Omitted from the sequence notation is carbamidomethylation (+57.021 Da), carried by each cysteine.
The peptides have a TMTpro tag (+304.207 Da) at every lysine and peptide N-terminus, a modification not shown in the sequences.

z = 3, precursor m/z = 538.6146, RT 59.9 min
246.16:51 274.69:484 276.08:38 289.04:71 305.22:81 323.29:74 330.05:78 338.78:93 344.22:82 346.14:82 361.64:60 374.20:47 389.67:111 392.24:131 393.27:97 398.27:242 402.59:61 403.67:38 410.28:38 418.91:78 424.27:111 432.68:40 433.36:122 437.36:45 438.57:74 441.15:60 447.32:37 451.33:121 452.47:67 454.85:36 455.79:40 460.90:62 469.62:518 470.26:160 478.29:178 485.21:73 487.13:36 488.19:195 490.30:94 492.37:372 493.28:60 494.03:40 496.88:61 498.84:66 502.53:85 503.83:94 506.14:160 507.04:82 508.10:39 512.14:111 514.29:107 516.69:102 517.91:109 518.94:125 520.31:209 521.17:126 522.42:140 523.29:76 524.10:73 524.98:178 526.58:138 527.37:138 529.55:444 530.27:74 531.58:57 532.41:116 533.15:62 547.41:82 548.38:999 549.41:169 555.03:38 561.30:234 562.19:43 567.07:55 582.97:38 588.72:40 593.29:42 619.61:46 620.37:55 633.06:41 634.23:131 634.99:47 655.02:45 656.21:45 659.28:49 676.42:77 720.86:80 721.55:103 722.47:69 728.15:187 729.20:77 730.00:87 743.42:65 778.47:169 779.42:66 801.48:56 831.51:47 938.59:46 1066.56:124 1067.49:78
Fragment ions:
  274.69 y2++
  338.78 y3++
  389.67 b4++
  418.91 y4++
  433.36 b1
  447.32 y5++
  451.33 y1
  469.62 b5++
  524.98 b6-H2O++
  548.38 y2
  549.41 y2 iso1
  561.30 b2
  562.19 b2 iso1
  676.42 y3
  721.55 b3
  778.47 b4
  779.42 b4 iso1
  938.59 b5
  1066.56 b6
  1067.49 b6 iso1
Assignment: QQCGCQPK, 99%
Mods: only the fixed ones
Molecular formula: C54[13C]14H114N16[15N]4O20S2
Backbone bonds with an ion: 7 of 7
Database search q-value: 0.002
Protein: Diacylglycerol kinase epsilon (DGKE, P52429)
Position in protein: 143-150
Protein's organism: Homo sapiens
Observed mass: 1612.822 Da
Residues whose order the peaks leave open: none

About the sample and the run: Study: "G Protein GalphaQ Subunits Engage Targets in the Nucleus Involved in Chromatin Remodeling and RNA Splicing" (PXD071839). Organism(s): Homo sapiens. Sample conditions: strain: HEK293A; material: cells; extract: streptavidin pulldown of biotinylated proteins; multiplexed conditions: Galphaq(Q209L)-TurboID, Galphaq(wild type)-TurboID, TurboID-CaaX control. The digestion used trypsin. Spectra from Orbitrap Fusion, fragmentation method CID. The fragment scans are low resolution (about ±0.5 m/z).